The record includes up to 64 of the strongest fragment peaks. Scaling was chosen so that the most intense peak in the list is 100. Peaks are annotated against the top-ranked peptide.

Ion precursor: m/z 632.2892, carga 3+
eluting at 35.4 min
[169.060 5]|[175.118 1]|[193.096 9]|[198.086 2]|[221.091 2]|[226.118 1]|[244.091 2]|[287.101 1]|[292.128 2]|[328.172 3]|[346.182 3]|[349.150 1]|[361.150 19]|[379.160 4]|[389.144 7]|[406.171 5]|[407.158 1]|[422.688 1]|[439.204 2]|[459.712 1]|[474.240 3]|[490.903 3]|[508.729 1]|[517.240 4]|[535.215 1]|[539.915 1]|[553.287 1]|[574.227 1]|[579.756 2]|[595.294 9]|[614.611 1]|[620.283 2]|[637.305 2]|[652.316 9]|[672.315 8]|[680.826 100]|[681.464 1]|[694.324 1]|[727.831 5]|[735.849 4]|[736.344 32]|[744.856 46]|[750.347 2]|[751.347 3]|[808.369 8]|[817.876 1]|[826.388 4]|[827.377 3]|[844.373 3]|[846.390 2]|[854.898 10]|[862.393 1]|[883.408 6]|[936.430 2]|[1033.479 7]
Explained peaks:
175.118: y1 +R
346.182: y3 +GN
474.240: y4 +Q
637.305: y5 +Y
694.324: y6 +G
751.347: y7 +G
808.369: y8 +G
936.430: y9 +Q
1033.479: y10 +P
517.240: y10(2+)
595.294: y11(2+) +R
652.316: y12(2+) +N
680.826: y13(2+) +G
744.856: y14(2+) +Q
826.388: y15(2+) +Y
854.898: y16(2+) +G
883.408: y17(2+) +G
244.091: b3 +EGG
407.158: b4 +Y
535.215: b5 +Q
328.172: y3-H2O
620.283: y5-NH3
508.729: y10-NH3(2+)
672.315: y13-NH3(2+)
736.344: y14-NH3(2+)
817.876: y15-NH3(2+)
846.390: y16-NH3(2+)
169.060: b2-H2O
389.144: b4-H2O
574.227: b6-H2O
844.373: b8-H2O
422.688: b8-H2O(2+)
379.160: a4
193.096: internal-GY-CO
221.091: internal-GY
226.118: internal-PQ
292.128: internal-YQ
349.150: internal-GYQ
406.171: internal-GGYQ
ID: EGGYQGNRPQGGGYQGNR
Probability: 0.99
Alternative assignments: none close
Mods: none
Molecular formula: C77H115N29O28
Intensity explained: 86%
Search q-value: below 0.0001
Organism: Enterocloster hominis
Measured neutral mass: 1893.846 Da
Residues whose order the peaks leave open: G16-N17

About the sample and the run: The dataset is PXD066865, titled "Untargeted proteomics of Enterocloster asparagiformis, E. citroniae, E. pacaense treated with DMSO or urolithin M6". Recorded for this sample: material: cell lysate; treatment: vehicle (DMSO); time: 4 h. Digestion enzyme: trypsin. The peptides were measured on Orbitrap Fusion.